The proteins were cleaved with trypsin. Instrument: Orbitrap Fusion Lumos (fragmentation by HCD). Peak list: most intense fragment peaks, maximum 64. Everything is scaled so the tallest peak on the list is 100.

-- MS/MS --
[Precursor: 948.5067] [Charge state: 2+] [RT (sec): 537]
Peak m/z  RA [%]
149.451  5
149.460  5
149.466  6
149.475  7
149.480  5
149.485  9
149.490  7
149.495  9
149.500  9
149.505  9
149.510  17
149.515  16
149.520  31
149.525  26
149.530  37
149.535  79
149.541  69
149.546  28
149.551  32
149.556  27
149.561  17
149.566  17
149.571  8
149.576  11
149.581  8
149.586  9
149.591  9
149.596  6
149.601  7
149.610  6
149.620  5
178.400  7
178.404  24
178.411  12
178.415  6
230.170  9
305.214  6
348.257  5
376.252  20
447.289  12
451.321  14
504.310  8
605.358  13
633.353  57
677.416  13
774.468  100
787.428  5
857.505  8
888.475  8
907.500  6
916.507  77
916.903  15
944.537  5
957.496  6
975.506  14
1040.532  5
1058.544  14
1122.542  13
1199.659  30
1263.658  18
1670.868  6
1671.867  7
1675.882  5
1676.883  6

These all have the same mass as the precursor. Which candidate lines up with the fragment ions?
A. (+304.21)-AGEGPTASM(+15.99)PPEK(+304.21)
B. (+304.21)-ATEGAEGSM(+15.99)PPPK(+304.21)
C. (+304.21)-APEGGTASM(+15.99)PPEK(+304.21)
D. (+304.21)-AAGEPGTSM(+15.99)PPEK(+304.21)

Choice D ((+304.21)-AAGEPGTSM(+15.99)PPEK(+304.21)). Looking at matched b and y ions, we get 7 for A, 2 for B, 7 for C and 12 for D.

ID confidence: 0.99
Fragment matches: y4 774.468; p-CH4SO 2+ 916.507; b4 633.353; y9-CH4SO 1199.659; b1 376.252; y9 1263.658; b9-CH4SO 1058.544; b8 975.506; y1 451.321; b9 1122.542; a4 605.358; y3 677.416; b2 447.289; y5-CH4SO 857.505; b7 888.475; b3 504.310; cleaved tag 305.214; b8-H2O 957.496; a1 348.257; b6 787.428; y6-CH4SO 944.537